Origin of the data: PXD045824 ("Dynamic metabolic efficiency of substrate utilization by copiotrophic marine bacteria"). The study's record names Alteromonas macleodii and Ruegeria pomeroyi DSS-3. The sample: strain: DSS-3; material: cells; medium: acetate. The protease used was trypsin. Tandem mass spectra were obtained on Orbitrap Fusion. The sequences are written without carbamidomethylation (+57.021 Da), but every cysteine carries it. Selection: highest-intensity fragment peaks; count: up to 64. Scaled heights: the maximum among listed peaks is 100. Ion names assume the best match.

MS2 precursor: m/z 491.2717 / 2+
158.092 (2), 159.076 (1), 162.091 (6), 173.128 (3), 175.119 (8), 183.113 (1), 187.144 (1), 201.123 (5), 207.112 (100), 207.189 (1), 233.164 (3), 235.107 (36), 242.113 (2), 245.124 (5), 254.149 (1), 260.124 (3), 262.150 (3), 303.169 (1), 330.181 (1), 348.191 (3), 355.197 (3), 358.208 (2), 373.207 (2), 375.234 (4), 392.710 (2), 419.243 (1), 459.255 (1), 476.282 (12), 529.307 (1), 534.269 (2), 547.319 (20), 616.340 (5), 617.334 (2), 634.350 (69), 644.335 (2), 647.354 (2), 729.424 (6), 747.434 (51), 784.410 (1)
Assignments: y1 175.12; y2 262.15; y3 375.23; y4 476.28; y5 547.32; y6 634.35; y7 747.43; b2 235.11; b3 348.19; y1-NH3 158.09; y2-NH3 245.12; y3-NH3 358.21; y4-NH3 459.26; y5-H2O 529.31; y6-H2O 616.34; y7-H2O 729.42; b3-H2O 330.18; a2 207.11; internal-SA 159.08; internal-LS-CO 173.13; internal-LS-H2O 183.11; internal-LS 201.12; internal-SAT-H2O 242.11; internal-SAT 260.12; internal-LSAT 373.21
Candidates:
* SFLSATLSR (99%)
Mods: none; Elemental formula: C43H72N12O14; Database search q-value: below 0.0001; Species: Ruegeria pomeroyi; Neutral mass: 980.529 Da